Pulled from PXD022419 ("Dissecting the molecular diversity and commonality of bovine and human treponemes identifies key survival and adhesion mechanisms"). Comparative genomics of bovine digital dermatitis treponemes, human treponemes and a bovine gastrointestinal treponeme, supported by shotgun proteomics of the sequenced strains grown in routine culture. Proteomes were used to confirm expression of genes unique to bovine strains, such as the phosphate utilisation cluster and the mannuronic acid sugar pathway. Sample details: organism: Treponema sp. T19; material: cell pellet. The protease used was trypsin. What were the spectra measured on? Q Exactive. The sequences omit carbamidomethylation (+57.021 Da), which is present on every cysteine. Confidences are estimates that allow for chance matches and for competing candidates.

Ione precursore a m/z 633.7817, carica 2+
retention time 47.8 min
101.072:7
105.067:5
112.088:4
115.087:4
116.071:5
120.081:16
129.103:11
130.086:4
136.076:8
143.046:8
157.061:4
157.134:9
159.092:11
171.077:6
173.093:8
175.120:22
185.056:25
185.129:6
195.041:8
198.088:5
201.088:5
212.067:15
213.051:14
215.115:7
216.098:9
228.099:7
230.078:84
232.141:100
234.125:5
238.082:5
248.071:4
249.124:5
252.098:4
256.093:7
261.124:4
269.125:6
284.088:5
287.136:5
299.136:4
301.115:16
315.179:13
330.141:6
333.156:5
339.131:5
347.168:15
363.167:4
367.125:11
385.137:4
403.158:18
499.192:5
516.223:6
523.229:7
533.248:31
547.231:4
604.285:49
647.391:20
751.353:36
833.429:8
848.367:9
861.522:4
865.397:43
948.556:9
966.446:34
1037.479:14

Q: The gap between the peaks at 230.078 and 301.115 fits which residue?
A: Between the peaks lies a gap of 71.037, matching alanine (A), for which the residue mass is 71.037.

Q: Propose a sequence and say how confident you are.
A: DNATNFAWN(deam)GR
ID confidence: very strong

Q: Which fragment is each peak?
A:
112.088 → Imm-R-NH3
120.081 → Imm-F
159.092 → Imm-W
173.093 → int AT
175.120 → y_1
198.088 → int TN-H2O
212.067 → b_2-H2O
213.051 → b_2-NH3
215.115 → y_2-NH3
216.098 → int TN
230.078 → b_2
232.141 → y_2
269.125 → int NAT-H2O
284.088 → b_3-NH3
287.136 → int NAT
301.115 → b_3
330.141 → y_3-NH3
333.156 → int NFA
347.168 → y_3
363.167 → int TNF
385.137 → b_4-NH3
516.223 → y_4-NH3
533.248 → y_4
604.285 → y_5
751.353 → y_6
848.367 → y_7-NH3
865.397 → y_7
966.446 → y_8
1037.479 → y_9

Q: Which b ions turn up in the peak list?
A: b2 and b3.

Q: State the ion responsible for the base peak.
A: Assignment for m/z 232.141: y_2, i.e. the last 2 residues (GR), charge 1+.

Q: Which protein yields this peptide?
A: OmpA-like domain-containing protein (HMPREF9195_00885, A0AA87NSX2, Treponema medium), residues 746 to 756.

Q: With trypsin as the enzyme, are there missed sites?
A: No, none.